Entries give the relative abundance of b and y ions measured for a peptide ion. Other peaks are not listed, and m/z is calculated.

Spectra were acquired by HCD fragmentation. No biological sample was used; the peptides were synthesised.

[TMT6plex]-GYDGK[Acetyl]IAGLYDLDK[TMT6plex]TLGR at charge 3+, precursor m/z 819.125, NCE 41
175.119 / 290 y1
232.140 / 140 y2
287.192 / 230 b1
345.224 / 100 y3
396.708 / 150 b5 2+
402.269 / 739 y5 2+
446.272 / 120 y4
450.255 / 160 b2
453.250 / 70 b6 2+
459.782 / 80 y6 2+
488.769 / 20 b7 2+
516.324 / 500 y7 2+
565.282 / 829 b3
573.838 / 70 y8 2+
622.303 / 180 b4
655.369 / 60 y9 2+
711.911 / 30 y10 2+
740.422 / 40 y11 2+
775.941 / 130 y12 2+
792.409 / 999 b5
803.530 / 330 y5
832.483 / 50 y13 2+
905.493 / 270 b6
917.535 / 20 y14 2+
918.557 / 50 y6
946.046 / 90 y15 2+
976.530 / 190 b7
1031.641 / 180 y7
1033.552 / 250 b8
1141.128 / 40 b17 2+
1146.668 / 170 y8
1309.731 / 120 y9
1422.815 / 30 y10
1424.726 / 80 b11
1479.837 / 100 y11
1550.874 / 120 y12
1652.837 / 30 b13

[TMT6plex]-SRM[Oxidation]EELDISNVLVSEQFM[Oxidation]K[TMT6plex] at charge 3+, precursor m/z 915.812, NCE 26
376.276 / 174 y1
399.723 / 87 y4 2+
507.760 / 87 y6 2+
523.311 / 174 y2
553.771 / 304 b7 2+
557.294 / 87 y7 2+
610.313 / 87 b8 2+
653.829 / 87 b9 2+
670.380 / 261 y3
710.851 / 348 b10 2+
760.385 / 825 b11 2+
798.438 / 174 y4
816.927 / 999 b12 2+
866.461 / 782 b13 2+
909.977 / 130 b14 2+
927.481 / 174 y5
974.498 / 130 b15 2+
1014.513 / 478 y6
1038.528 / 217 b16 2+
1112.062 / 43 b17 2+
1113.581 / 174 y7
1226.665 / 130 y8

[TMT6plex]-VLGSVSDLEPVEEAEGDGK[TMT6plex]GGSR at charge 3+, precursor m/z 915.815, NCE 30
175.119 / 60 y1
329.239 / 240 b1
395.740 / 999 y6 2+
442.323 / 130 b2
481.764 / 230 y8 2+
499.344 / 50 b3
546.286 / 40 y9 2+
581.804 / 140 y10 2+
586.376 / 90 b4
646.326 / 90 y11 2+
685.445 / 90 b5
710.847 / 40 y12 2+
772.477 / 70 b6
790.473 / 160 y6
808.908 / 589 y14 2+
873.429 / 90 y15 2+
887.504 / 490 b7
929.971 / 400 y16 2+
962.522 / 90 y8
987.484 / 60 y17 2+
1000.588 / 140 b8
1031.000 / 110 y18 2+
1080.535 / 50 y19 2+
1091.564 / 50 y9
1124.051 / 80 y20 2+
1129.630 / 509 b9
1152.561 / 220 y21 2+
1162.601 / 70 y10
1185.626 / 30 b19 2+
1209.103 / 340 y22 2+
1286.163 / 90 b22 2+
1291.644 / 50 y11
1325.751 / 40 b11
1420.687 / 30 y12
1454.794 / 40 b12
1583.837 / 40 b13
1616.808 / 120 y14
1955.965 / 70 b17

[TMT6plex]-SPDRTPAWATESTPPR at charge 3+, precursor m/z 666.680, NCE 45
175.119 / 999 y1
272.172 / 185 y2
317.202 / 669 b1
343.195 / 258 b4 2+
369.224 / 577 y3
442.245 / 41 b6 2+
470.272 / 113 y4
477.764 / 155 b7 2+
529.282 / 598 b3
557.304 / 525 y5
570.804 / 258 b8 2+
606.322 / 196 b9 2+
656.846 / 155 b10 2+
685.383 / 82 b4
686.347 / 144 y6
721.367 / 309 b11 2+
735.378 / 82 y13 2+
764.883 / 93 b12 2+
787.394 / 319 y7
858.432 / 330 y8
954.521 / 82 b7
1044.511 / 196 y9
1115.548 / 103 y10
1140.600 / 51 b8
1212.601 / 330 y11
1313.648 / 62 y12

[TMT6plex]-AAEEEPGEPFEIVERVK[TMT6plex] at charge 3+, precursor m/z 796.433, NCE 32
301.207 / 240 b1
316.226 / 340 y3 2+
372.244 / 150 b2
376.276 / 240 y1
380.748 / 20 y4 2+
430.282 / 30 y5 2+
475.344 / 100 y2
486.824 / 380 y6 2+
501.287 / 190 b3
551.345 / 30 y7 2+
630.330 / 200 b4
631.445 / 30 y3
673.406 / 999 y9 2+
737.927 / 50 y10 2+
759.372 / 549 b5
760.488 / 20 y4
766.438 / 40 y11 2+
814.964 / 679 y12 2+
856.425 / 20 b6
859.556 / 40 y5
879.485 / 100 y13 2+
913.446 / 50 b7
944.007 / 90 y14 2+
956.978 / 50 b15 2+
972.640 / 30 y6
1006.512 / 30 b16 2+
1008.528 / 50 y15 2+
1042.489 / 270 b8
1044.047 / 110 y16 2+
1101.683 / 20 y7
1345.804 / 50 y9
1415.653 / 10 b11

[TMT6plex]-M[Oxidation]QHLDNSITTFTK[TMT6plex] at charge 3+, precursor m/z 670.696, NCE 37
321.665 / 447 b3 2+
376.276 / 576 y1
377.206 / 59 b1
378.207 / 223 b4 2+
435.721 / 646 b5 2+
477.323 / 999 y2
492.742 / 623 b6 2+
505.264 / 259 b2
536.258 / 799 b7 2+
592.800 / 47 b8 2+
624.392 / 658 y3
642.323 / 306 b3
643.324 / 94 b9 2+
725.440 / 564 y4
755.407 / 82 b4
826.487 / 787 y5
870.434 / 35 b5
939.571 / 82 y6
984.477 / 12 b6
1026.603 / 35 y7
1071.509 / 24 b7
1140.646 / 24 y8
1255.673 / 24 y9

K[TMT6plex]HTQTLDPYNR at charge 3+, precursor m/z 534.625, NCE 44
175.119 / 160 y1
248.166 / 519 b2 2+
275.143 / 10 y4 2+
289.162 / 30 y2
298.690 / 170 b3 2+
362.719 / 20 b4 2+
413.243 / 20 b5 2+
452.225 / 30 y3
495.324 / 240 b2
527.298 / 30 b7 2+
549.278 / 999 y4
596.372 / 10 b3
664.305 / 40 y5
777.389 / 30 y6
878.437 / 70 y7
1006.495 / 20 y8
1107.543 / 10 y9

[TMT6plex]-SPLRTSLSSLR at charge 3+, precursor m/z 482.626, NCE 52
175.119 / 719 y1
288.203 / 80 y2
317.202 / 999 b1
342.224 / 50 b4 2+
375.235 / 80 y3
392.748 / 10 b5 2+
414.255 / 70 b2
436.264 / 70 b6 2+
462.267 / 140 y4
492.806 / 10 b7 2+
527.339 / 150 b3
536.322 / 20 b8 2+
565.338 / 10 y10 2+
575.351 / 50 y5
662.383 / 70 y6
763.431 / 70 y7
784.488 / 10 b5
871.520 / 10 b6

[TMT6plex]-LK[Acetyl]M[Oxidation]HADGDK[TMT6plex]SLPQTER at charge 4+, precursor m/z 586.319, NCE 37
175.119 / 320 y1
257.184 / 140 b2 2+
304.162 / 20 y2
315.664 / 80 y5 2+
330.701 / 50 b3 2+
343.254 / 70 b1
399.231 / 360 b4 2+
405.209 / 40 y3
434.749 / 90 b5 2+
492.263 / 100 b6 2+
504.946 / 40 b9 3+
513.360 / 360 b2
533.268 / 40 y4
533.957 / 100 b10 3+
561.627 / 170 y13 3+
571.652 / 150 b11 3+
578.287 / 50 b8 2+
594.351 / 460 y8 2+
630.321 / 500 y5
646.689 / 40 b13 3+
651.864 / 60 y9 2+
660.395 / 170 b3
667.340 / 30 y15 3+
680.375 / 709 y10 2+
723.386 / 20 b15 3+
737.889 / 999 y11 2+
743.405 / 70 y6
773.407 / 859 y12 2+
800.432 / 20 b10 2+
830.437 / 70 y7
841.937 / 130 y13 2+
856.974 / 20 b11 2+

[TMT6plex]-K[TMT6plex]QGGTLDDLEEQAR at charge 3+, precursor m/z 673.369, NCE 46
175.119 / 889 y1
246.156 / 160 y2
294.218 / 80 b1 2+
358.247 / 70 b2 2+
374.215 / 250 y3
386.758 / 50 b3 2+
465.792 / 210 b5 2+
503.257 / 220 y4
522.334 / 50 b6 2+
579.848 / 310 b7 2+
587.428 / 60 b1
632.300 / 90 y5
637.361 / 999 b8 2+
693.903 / 40 b9 2+
745.384 / 410 y6
758.425 / 40 b10 2+
829.530 / 30 b4
860.411 / 260 y7
975.438 / 70 y8
1088.522 / 40 y9
1158.688 / 20 b7
1273.715 / 60 b8
1303.612 / 40 y12

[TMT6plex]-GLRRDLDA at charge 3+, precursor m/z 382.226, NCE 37
205.082 / 625 y2
278.692 / 625 b3 2+
287.192 / 999 b1
356.743 / 375 b4 2+
400.276 / 500 b2
414.256 / 375 b5 2+
470.798 / 375 b6 2+
556.377 / 250 b3
589.294 / 125 y5